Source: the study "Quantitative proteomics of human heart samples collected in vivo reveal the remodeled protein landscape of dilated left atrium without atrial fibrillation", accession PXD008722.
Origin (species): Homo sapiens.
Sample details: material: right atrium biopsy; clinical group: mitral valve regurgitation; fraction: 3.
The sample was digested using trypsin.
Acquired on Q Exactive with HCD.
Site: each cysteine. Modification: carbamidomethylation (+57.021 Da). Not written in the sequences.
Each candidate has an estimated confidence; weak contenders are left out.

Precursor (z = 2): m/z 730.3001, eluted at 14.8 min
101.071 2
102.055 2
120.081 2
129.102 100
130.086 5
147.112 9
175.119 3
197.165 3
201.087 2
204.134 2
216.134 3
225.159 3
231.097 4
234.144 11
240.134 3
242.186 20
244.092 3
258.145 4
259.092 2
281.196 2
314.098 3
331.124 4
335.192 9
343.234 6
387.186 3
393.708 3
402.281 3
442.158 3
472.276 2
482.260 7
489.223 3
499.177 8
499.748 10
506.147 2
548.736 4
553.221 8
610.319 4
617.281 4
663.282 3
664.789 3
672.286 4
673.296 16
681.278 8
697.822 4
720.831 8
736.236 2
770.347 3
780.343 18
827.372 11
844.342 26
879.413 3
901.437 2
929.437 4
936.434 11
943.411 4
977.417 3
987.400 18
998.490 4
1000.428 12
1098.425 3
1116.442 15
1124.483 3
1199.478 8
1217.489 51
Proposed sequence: ESDQGVYQCM[Oxidation]AR, probability 0.99
Mods: oxidation on M10
Error: -0.8 ppm
Explained intensity: 23%
Protein's organism: Homo sapiens
Neutral mass: 1458.586 Da
Stretches of unproven order: E1-Q4, C9-A11
Explained peaks: 175.12 y(1); 553.22 y(4); 681.28 y(5); 844.34 y(6); 943.41 y(7); 1000.43 y(8); 489.22 y(4)-CH4SO; 617.28 y(5)-CH4SO; 780.34 y(6)-CH4SO; 879.41 y(7)-CH4SO; 936.43 y(8)-CH4SO; 314.10 b(3)-H2O; 442.16 b(4)-H2O; 499.18 b(5)-H2O; 102.06 a(1); 101.07 Q immonium
Probable second peptide in the scan: LKTECGCQFTSK [z=2] - 147.11 y(1); 234.14 y(2); 242.19 b(2); 335.19 y(3); 343.23 b(3); 472.28 b(4); 482.26 y(4); 610.32 y(5); 770.35 y(6); 827.37 y(7); 977.42 b(8); 987.40 y(8); 1116.44 y(9); 1124.48 b(9); 1217.49 y(10)